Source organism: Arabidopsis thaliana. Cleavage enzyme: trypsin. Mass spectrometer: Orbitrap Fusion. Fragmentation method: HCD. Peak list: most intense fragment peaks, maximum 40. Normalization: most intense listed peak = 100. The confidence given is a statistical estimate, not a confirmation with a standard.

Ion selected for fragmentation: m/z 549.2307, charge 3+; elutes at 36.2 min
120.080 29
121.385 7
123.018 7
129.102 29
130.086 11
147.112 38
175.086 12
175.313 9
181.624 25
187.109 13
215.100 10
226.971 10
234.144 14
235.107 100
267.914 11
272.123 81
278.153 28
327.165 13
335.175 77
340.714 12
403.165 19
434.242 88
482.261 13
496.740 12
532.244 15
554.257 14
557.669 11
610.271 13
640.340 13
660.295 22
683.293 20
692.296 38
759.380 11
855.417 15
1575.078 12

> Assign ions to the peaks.
120.080 immonium F, 129.102 y1-H2O+, 130.086 y1-NH3+, 147.112 y1+, 234.144 y2+, 235.107 a2+, 482.261 y4+, 496.740 y9++, 554.257 y10++, 610.271 y11-NH3++, 640.340 y6+, 660.295 y12-CH4SO++, 683.293 y12-H2O++, 692.296 y12++, 855.417 y8+

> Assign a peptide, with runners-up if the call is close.
DFM(+15.99)EDHNTGTFTSK, 99%

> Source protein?
Nucleic acid-binding protein (MGN6.19, F4JXC2), residues 234 to 247; number of other genes with the same peptide: 3.